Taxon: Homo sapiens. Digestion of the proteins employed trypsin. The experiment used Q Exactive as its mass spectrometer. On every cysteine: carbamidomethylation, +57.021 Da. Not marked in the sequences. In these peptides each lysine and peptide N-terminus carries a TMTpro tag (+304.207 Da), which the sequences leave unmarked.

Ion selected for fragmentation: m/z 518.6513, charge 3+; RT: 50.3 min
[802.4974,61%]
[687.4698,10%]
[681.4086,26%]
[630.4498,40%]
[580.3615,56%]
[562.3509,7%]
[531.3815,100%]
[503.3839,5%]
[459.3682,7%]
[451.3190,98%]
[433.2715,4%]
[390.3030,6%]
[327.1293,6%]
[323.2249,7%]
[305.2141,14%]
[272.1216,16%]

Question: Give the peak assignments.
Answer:
y1: 451.3190
y2: 580.3615
y3: 681.4086
b2: 531.3815
b3: 630.4498
b4: 687.4698
b5: 802.4974
y2-H2O: 562.3509
a1: 390.3030
a2: 503.3839
int. VGD: 272.1216
tag ion: 305.2141

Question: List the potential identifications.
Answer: {"IIVGDATEK": "99%"}